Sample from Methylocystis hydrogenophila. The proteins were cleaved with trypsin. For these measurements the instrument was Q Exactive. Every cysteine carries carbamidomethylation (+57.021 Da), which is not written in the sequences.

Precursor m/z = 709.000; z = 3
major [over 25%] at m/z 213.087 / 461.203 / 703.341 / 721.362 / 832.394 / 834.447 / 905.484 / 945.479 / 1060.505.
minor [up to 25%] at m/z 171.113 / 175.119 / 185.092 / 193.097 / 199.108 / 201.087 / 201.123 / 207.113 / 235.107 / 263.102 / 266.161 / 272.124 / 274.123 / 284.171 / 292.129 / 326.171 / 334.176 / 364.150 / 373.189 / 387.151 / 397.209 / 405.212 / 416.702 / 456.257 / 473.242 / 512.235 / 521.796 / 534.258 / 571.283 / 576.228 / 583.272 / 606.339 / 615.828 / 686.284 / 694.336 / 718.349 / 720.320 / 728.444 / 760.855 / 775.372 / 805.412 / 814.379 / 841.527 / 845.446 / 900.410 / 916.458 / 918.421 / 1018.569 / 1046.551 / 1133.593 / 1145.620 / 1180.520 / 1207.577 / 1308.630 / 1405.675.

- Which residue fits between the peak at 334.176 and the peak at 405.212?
  A residue mass of 71.037, that of alanine (A), matches the observed gap of 71.036.

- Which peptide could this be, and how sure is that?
  LGYAEADPTFDIGGFDTAHK
Conf.: secure

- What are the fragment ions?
  171.113 [b2]; 185.092 [int DP-CO]; 199.108 [int PT]; 201.087 [int AE]; 207.113 [int YA-CO]; 213.087 [int DP]; 235.107 [int YA]; 263.102 [int FD]; 266.161 [y2-H2O]; 272.124 [int AEA]; 284.171 [y2]; 292.129 [int GYA]; 334.176 [b3]; 364.150 [int YAE]; 387.151 [int AEAD]; 405.212 [b4]; 416.702 [y8²⁺]; 456.257 [y4]; 461.203 [int DPTF]; 473.242 [y9²⁺]; 534.258 [b5]; 571.283 [y5]; 694.336 [y13-H2O²⁺]; 703.341 [y13²⁺]; 718.349 [y6]; 720.320 [b7]; 760.855 [y14²⁺]; 775.372 [y7]; 814.379 [y8-H2O]; 832.394 [y8]; 900.410 [b9-H2O]; 918.421 [b9]; 945.479 [y9]; 1060.505 [y10]; 1180.520 [b11]; 1207.577 [y11]; 1308.630 [y12]; 1405.675 [y13]

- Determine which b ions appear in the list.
  b2, b3, b4, b5, b7, b9 and b11.

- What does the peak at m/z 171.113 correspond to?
  m/z 171.113 = b2; the first 2 residues (LG), charge 1+.

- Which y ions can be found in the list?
  y2, y4, y5, y6, y7, y8, y9, y10, y11, y12, y13 and y14.

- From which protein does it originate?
  Homoserine dehydrogenase (LMG27198_15530, A0A9W6GT53, Methylocystis echinoides), residues 188 to 207; number of other genes with the same peptide: 2.